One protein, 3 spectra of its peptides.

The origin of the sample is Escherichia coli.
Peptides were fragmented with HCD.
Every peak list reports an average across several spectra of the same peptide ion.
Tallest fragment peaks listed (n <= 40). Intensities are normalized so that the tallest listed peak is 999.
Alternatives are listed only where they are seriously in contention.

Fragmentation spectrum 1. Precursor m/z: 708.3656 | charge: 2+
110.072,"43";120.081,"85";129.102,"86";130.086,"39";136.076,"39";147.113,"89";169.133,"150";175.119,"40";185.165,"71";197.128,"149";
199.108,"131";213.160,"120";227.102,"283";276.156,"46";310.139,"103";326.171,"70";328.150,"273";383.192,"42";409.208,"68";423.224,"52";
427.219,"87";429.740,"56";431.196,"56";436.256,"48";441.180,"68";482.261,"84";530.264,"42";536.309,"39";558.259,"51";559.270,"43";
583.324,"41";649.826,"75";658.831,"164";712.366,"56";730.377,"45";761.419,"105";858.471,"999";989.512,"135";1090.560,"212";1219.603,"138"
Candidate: VPETMPPQLFEK
Confidence in the match: very strong
Peaks accounted for: 120.081 [imm F], 129.102 [y(1)-H2O], 130.086 [y(1)-NH3], 147.113 [y(1)], 169.133 [a(2)], 197.128 [b(2)], 199.108 [int(PE-CO)], 227.102 [int(PE)], 276.156 [y(2)], 310.139 [int(PET-H2O)], 326.171 [b(3)], 328.150 [int(PET)], 409.208 [b(4)-H2O], 423.224 [y(3)], 427.219 [b(4)], 429.740 [y(7)^2+], 436.256 [int(PPQL)], 530.264 [a(5)], 536.309 [y(4)], 558.259 [b(5)], 583.324 [int(PPQLF)], 649.826 [y(11)-H2O^2+], 658.831 [y(11)^2+], 712.366 [int(PPQLFE)], 761.419 [y(6)], 858.471 [y(7)], 989.512 [y(8)], 1090.560 [y(9)], 1219.603 [y(10)]

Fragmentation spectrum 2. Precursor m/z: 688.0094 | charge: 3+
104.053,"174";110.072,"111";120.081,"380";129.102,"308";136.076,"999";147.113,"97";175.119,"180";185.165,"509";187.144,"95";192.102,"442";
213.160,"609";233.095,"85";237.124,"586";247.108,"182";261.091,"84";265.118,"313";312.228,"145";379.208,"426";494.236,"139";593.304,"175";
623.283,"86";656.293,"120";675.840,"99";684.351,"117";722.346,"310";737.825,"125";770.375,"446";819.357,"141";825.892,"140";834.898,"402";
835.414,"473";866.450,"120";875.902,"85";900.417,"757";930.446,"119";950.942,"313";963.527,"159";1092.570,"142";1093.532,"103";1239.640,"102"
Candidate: VLVLYYSMYGHIETM(+15.99)AR
Confidence in the match: very strong
Peaks accounted for: 104.053 [imm M], 110.072 [imm H], 136.076 [imm Y], 175.119 [y(1)], 185.165 [a(2)], 213.160 [b(2)], 312.228 [b(3)], 494.236 [y(4)], 623.283 [y(5)], 656.293 [y(11)^2+], 737.825 [y(12)^2+], 819.357 [y(13)^2+], 835.414 [b(14)^2+], 866.450 [y(8)-CH4SO], 875.902 [y(14)^2+], 930.446 [y(8)]

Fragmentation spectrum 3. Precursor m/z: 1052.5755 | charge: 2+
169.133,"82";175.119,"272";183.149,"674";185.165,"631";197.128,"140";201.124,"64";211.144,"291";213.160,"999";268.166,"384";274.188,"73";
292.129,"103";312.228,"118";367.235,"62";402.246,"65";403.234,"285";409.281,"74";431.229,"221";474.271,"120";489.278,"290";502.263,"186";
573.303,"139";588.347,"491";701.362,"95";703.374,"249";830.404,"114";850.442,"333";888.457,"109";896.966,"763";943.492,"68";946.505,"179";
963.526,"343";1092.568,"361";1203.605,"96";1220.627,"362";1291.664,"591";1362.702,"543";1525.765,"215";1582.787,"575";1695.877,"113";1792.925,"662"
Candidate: VIVPIGYAAQELFDVSQVR
Confidence in the match: very strong
Peaks accounted for: 169.133 [int(VP-CO)], 175.119 [y(1)], 183.149 [int(PI-CO)], 185.165 [a(2)], 197.128 [int(VP)], 211.144 [int(PI)], 213.160 [b(2)], 268.166 [int(PIG)], 274.188 [y(2)], 292.129 [int(GYA)], 312.228 [b(3)], 367.235 [int(VPIG)], 402.246 [y(3)], 409.281 [b(4)], 431.229 [int(PIGY)], 489.278 [y(4)], 502.263 [int(PIGYA)], 573.303 [int(PIGYAA)], 588.347 [y(5)], 703.374 [y(6)], 850.442 [y(7)], 888.457 [y(16)-NH3^2+], 896.966 [y(16)^2+], 946.505 [y(17)^2+], 963.526 [y(8)], 1092.568 [y(9)], 1203.605 [y(10)-NH3], 1220.627 [y(10)], 1291.664 [y(11)], 1362.702 [y(12)], 1525.765 [y(13)], 1582.787 [y(14)], 1695.877 [y(15)], 1792.925 [y(16)]

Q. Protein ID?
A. NAD(P)H dehydrogenase (quinone) (wrbA, P0A8G6).

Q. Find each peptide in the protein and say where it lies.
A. VLVLYYSMYGHIETMAR (4-20), VPETMPPQLFEK (39-50), VIVPIGYAAQELFDVSQVR (137-155).

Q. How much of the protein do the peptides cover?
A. They cover 48 of 198 residues (24%).